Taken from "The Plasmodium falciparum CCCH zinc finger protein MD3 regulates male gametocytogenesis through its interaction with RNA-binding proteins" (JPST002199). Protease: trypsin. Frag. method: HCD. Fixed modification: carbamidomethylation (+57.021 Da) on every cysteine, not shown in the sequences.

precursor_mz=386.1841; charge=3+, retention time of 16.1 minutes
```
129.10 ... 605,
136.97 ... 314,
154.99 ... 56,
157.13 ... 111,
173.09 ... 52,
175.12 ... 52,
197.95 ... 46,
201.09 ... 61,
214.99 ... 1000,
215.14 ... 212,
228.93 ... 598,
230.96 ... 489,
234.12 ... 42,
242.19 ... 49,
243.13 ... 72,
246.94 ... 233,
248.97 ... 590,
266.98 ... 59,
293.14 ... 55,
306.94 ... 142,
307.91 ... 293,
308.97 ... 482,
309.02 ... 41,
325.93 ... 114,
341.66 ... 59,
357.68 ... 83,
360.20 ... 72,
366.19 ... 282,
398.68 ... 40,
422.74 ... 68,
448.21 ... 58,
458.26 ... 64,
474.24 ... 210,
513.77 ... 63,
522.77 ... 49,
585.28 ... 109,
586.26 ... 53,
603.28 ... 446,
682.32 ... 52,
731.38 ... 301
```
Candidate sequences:
1) NFVNPHEGDK | high, 90%
Modified residues: none
Molecular formula: C50H73N15O17
Theoretical neutral mass: 1155.5309 Da
Backbone bonds with an ion: 4 of 9
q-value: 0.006
Ion assignments:
129.10,y1-H2O+
341.66,y6++
448.21,y4+
293.14,y5++
682.32,y6+
234.12,a2+
398.68,y7++
Probable second peptide in the scan: LEALKENGGAR, 3+, precursor 386.55. Ions: y1+ 175.12, b2+ 243.13, y4+ 360.20, y5+ 474.24, y6+ 603.28, y7+ 731.38